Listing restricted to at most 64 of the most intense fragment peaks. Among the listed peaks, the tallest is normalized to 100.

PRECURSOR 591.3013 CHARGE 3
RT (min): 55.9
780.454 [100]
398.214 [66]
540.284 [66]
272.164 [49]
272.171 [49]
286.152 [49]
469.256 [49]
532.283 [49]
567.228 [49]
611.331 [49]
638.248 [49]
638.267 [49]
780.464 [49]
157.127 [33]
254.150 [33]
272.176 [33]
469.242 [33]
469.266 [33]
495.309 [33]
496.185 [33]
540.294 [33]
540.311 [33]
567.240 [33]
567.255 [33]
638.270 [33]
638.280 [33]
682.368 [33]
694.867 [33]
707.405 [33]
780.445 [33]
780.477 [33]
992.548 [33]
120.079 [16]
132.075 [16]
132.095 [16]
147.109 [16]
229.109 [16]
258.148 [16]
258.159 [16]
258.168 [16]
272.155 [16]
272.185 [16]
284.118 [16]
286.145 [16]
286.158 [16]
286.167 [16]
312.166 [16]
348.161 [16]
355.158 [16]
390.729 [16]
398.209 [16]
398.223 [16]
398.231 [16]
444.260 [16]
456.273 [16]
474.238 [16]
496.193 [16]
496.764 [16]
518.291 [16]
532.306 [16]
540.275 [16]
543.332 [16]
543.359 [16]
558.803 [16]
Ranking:
  VWLRPQPDAAAAGS[Phospho]PR, 99%
Elemental formula: C75H119N24O24P; Mass error: +14.3 ppm; Intensity explained: 43%; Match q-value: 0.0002; From protein: Uncharacterized protein (CHLRE_03g172200v5, A0A2K3DX62); Location: 449-464
Identified fragments:
780.454 [100] "b6"
398.214 [66] "y4-H3PO4"
540.284 [66] "y6-H3PO4"
272.164 [49] "?"
272.171 [49] "y2"
286.152 [49] "b2"
469.256 [49] "y5-H3PO4"
532.283 [49] "b9(2+)"
567.228 [49] "y5"
611.331 [49] "y7-H3PO4"
638.248 [49] "?"
638.267 [49] "y6"
780.464 [49] "?"
157.127 [33] "?"
254.150 [33] "?"
272.176 [33] "?"
469.242 [33] "?"
469.266 [33] "?"
495.309 [33] "?"
496.185 [33] "?"
540.294 [33] "?"
540.311 [33] "?"
567.240 [33] "?"
567.255 [33] "?"
638.270 [33] "?"
638.280 [33] "?"
682.368 [33] "y8-H3PO4"
694.867 [33] "y14-H3PO4(2+)"
707.405 [33] "?"
780.445 [33] "?"
780.477 [33] "?"
992.548 [33] "b8"
120.079 [16] "?"
132.075 [16] "?"
132.095 [16] "?"
147.109 [16] "?"
229.109 [16] "?"
258.148 [16] "?"
258.159 [16] "a2"
258.168 [16] "?"
272.155 [16] "?"
272.185 [16] "?"
284.118 [16] "y5(2+)"
286.145 [16] "?"
286.158 [16] "?"
286.167 [16] "?"
312.166 [16] "?"
348.161 [16] "?"
355.158 [16] "y7(2+)"
390.729 [16] "b6(2+)"
398.209 [16] "?"
398.223 [16] "?"
398.231 [16] "?"
444.260 [16] "?"
456.273 [16] "internal WLR"
474.238 [16] "?"
496.193 [16] "y4"
496.764 [16] "b8(2+)"
518.291 [16] "?"
532.306 [16] "?"
540.275 [16] "?"
543.332 [16] "?"
543.359 [16] "?"
558.803 [16] "b10-H2O(2+)"

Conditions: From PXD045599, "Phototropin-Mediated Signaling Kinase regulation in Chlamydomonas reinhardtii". Source organism: Chlamydomonas reinhardtii. Protein digestion was performed with trypsin. The mass spectrometer used for acquisition was TripleTOF 5600.